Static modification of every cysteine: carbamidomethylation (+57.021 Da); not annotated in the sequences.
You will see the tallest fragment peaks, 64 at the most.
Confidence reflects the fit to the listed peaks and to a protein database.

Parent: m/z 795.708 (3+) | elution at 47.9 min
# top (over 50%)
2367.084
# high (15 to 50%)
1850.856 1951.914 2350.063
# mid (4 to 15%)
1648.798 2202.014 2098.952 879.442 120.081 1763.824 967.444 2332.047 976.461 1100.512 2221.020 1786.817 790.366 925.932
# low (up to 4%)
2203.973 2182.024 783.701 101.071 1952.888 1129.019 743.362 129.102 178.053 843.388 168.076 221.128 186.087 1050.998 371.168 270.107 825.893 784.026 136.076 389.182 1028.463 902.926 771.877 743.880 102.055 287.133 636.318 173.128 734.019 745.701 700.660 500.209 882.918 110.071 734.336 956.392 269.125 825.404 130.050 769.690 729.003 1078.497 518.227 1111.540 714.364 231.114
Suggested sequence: QGTFTSDYSKYLDSRRAQDF 99%
Modifications: none
Molecular formula: C104H153N29O36
Backbone bonds with an ion: 10 of 19
Precursor neutral mass: 2384.102 Da
Stretches of unproven order: S9-D13, S14-R15, R16-F20
Ion assignments: {"636.318": "y5", "879.442": "y7", "743.362": "y12++", "1648.798": "y13", "1763.824": "y14", "1850.856": "y15", "925.932": "y15++", "1951.914": "y16", "976.461": "y16++", "2098.952": "y17", "1100.512": "y18++", "1129.019": "y19++", "186.087": "b2", "287.133": "b3", "967.444": "y16-H2O++", "2182.024": "y18-H2O", "168.076": "b2-H2O", "269.125": "b3-H2O", "270.107": "b3-NH3", "518.227": "b5-NH3", "2202.014": "b19-H2O", "101.071": "a1", "120.081": "imm. F", "136.076": "imm. Y"}

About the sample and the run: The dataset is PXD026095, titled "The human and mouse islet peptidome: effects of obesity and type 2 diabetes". Species in the dataset: Homo sapiens and Mus musculus. The study characterises the peptidome of human and mouse pancreatic islets and how obesity and type 2 diabetes affect it, including how much GLP-1 islets make. Islets from high fat diet and chow-fed mice and from nondiabetic and type 2 diabetic donors were compared, together with sorted mouse alpha, beta and delta cells, mouse islet incubation supernatants and plasma from diabetic and control subjects. No enzymatic digestion preceded the measurement of these peptides. Instrument | Q Exactive.